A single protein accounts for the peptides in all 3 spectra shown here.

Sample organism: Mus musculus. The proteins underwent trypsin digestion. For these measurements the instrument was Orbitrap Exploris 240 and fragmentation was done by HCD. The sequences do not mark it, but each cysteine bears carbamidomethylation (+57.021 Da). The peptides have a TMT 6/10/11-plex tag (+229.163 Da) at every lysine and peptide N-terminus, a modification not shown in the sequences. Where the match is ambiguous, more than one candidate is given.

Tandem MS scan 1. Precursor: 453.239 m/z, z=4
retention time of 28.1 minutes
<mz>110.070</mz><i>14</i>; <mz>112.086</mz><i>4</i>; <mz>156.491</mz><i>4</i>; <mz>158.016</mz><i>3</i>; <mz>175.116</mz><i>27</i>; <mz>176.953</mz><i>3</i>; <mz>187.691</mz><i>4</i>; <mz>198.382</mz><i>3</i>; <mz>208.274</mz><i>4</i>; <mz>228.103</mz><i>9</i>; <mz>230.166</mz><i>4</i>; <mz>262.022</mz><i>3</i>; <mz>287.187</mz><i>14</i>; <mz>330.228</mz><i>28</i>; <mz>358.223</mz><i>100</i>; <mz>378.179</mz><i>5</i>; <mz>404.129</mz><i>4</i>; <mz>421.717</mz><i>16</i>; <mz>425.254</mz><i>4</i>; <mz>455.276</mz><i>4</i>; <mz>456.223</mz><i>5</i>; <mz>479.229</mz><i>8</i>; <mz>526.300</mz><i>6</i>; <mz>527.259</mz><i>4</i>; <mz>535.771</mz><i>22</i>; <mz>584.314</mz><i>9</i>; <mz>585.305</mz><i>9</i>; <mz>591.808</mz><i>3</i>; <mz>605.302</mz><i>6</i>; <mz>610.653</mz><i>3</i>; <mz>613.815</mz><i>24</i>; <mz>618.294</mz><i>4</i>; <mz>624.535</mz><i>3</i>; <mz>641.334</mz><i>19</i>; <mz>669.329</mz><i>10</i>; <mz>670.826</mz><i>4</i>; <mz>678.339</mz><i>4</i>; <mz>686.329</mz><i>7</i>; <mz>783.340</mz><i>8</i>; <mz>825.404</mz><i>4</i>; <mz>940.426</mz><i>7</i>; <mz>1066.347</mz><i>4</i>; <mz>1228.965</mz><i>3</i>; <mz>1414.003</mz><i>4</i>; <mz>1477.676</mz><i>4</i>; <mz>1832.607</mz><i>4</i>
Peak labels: 175.116 [y1], 425.254 [y3], 526.300 [y4], 686.329 [y5], 421.717 [y6 2+], 479.229 [y7 2+], 535.771 [y8 2+], 585.305 [y9 2+], 613.815 [y10 2+], 678.339 [y11 2+], 287.187 [b1], 358.223 [b2], 455.276 [b3], 584.314 [b4], 641.334 [b5], 825.404 [y6-NH3], 940.426 [y7-NH3], 527.259 [y8-NH3 2+], 605.302 [y10-NH3 2+], 669.329 [y11-H2O 2+], 330.228 [a2], 110.070 [H immonium], 112.086 [R-NH3 immonium], 230.166 [tag ion]
First choice: GAPEGVIDRCTHIR
Confidence in the match: 0.99

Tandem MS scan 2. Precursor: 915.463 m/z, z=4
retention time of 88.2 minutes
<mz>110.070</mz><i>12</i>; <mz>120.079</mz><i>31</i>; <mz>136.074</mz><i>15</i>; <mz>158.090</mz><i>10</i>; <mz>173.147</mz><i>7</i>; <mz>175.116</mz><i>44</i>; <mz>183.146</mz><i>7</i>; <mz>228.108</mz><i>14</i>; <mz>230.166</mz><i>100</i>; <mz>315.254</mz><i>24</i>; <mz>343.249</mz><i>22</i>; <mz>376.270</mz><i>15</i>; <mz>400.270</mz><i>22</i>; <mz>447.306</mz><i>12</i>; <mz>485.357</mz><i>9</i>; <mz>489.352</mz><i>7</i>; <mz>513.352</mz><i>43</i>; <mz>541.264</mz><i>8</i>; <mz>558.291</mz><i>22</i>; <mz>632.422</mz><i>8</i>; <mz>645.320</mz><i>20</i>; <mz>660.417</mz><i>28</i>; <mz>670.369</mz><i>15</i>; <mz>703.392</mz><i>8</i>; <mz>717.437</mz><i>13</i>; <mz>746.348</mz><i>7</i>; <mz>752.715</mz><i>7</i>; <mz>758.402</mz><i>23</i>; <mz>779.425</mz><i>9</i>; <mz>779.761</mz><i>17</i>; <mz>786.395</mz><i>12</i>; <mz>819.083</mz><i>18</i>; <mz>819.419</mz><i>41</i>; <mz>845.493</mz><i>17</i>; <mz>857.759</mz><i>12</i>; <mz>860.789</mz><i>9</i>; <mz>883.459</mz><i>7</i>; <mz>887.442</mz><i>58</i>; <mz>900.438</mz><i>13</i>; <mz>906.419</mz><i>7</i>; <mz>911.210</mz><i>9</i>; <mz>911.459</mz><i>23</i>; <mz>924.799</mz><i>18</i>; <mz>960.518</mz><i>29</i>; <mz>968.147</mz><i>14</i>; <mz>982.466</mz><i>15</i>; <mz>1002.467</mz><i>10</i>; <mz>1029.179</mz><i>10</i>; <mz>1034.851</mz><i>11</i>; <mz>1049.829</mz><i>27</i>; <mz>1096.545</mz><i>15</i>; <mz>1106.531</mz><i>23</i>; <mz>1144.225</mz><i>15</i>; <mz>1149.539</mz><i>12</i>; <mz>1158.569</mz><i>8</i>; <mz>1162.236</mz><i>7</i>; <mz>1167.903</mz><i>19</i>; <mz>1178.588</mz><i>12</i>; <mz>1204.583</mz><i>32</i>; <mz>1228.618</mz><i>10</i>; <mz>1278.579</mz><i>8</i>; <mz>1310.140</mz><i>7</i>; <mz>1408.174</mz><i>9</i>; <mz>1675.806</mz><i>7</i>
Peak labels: 175.116 [y1], 558.291 [y5], 645.320 [y6], 758.402 [y7], 887.442 [y8], 1002.467 [y9], 1149.539 [y10], 1278.579 [y11], 746.348 [y13 2+], 1178.588 [y19 2+], 819.083 [y20 3+], 900.438 [y22 3+], 343.249 [b1], 400.270 [b2], 513.352 [b3], 660.417 [b4], 717.437 [b5], 845.493 [b6], 960.518 [b7], 1204.583 [b9], 924.799 [b21 3+], 1162.236 [b28 3+], 158.090 [y1-NH3], 541.264 [y5-NH3], 315.254 [a1], 485.357 [a3], 632.422 [a4], 911.210 [parent-NH3 4+], 120.079 [F immonium], 230.166 [tag ion], 819.419 [y20 3+ iso1], 911.459 [parent-NH3 4+ iso1]
First choice: IGIFGQDEDVTSKAFTGREFDELSPSAQR
Confidence in the match: 0.99

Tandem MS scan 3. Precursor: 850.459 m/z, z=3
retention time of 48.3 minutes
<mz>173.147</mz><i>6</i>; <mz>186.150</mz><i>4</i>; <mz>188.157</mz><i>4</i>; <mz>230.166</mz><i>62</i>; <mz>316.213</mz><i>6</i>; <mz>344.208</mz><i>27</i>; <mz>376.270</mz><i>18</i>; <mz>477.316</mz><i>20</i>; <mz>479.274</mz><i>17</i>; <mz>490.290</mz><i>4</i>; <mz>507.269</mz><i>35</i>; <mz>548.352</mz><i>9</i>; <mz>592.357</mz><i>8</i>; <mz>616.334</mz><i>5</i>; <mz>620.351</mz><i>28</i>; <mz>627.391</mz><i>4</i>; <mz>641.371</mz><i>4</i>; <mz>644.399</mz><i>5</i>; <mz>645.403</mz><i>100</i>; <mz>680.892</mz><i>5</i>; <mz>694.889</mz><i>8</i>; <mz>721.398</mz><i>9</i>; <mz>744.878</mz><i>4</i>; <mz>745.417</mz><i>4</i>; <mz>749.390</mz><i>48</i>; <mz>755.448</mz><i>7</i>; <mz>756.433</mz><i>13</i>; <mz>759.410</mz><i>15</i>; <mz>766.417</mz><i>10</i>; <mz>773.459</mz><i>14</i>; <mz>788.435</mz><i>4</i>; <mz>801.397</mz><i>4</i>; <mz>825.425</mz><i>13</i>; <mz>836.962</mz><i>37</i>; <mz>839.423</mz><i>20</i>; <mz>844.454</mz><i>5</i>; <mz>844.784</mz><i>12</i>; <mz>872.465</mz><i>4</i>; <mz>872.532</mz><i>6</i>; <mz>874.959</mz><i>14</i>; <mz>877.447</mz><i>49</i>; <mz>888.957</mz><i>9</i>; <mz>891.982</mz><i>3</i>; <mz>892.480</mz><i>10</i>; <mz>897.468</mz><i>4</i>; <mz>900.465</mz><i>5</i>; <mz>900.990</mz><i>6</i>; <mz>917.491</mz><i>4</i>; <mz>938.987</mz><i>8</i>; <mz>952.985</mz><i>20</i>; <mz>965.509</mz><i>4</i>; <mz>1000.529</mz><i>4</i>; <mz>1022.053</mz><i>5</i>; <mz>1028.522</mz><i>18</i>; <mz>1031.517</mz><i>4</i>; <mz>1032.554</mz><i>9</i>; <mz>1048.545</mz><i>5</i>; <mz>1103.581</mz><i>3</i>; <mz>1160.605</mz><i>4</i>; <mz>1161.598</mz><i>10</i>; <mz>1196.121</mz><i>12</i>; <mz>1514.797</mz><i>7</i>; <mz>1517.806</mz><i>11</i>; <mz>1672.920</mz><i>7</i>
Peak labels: 376.270 [y1], 477.316 [y2], 548.352 [y3], 645.403 [y4], 773.459 [y5], 872.532 [y6], 1032.554 [y7], 1161.598 [y8], 788.435 [y10 2+], 1672.920 [y11], 836.962 [y11 2+], 900.990 [y12 2+], 965.509 [y13 2+], 1022.053 [y14 2+], 1103.581 [y15 2+], 344.208 [b1], 507.269 [b2], 620.351 [b3], 749.390 [b4], 877.447 [b5], 1031.517 [b7], 694.889 [b8 2+], 1517.806 [b9], 759.410 [b9 2+], 839.423 [b10 2+], 888.957 [b11 2+], 952.985 [b12 2+], 627.391 [y4-H2O], 755.448 [y5-H2O], 756.433 [y5-NH3], 891.982 [y12-H2O 2+], 892.480 [y12-NH3 2+], 1028.522 [b14-NH3 2+], 316.213 [a1], 479.274 [a2], 592.357 [a3], 721.398 [a4], 844.454 [parent-H2O 3+], 844.784 [parent-NH3 3+], 641.371 [int PGKE], 801.397 [int PGKEC], 900.465 [int PGKECV], 230.166 [tag ion]
First choice: NYLEQPGKECVQPATK
Confidence in the match: 0.99

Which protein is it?
Sarcoplasmic/endoplasmic reticulum calcium ATPase 2 (Atp2a2, O55143).

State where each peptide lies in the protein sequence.
GAPEGVIDRCTHIR (515-528), IGIFGQDEDVTSKAFTGREFDELSPSAQR (638-666), NYLEQPGKECVQPATK (989-1004).

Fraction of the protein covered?
59 of 1044 residues; coverage 6%.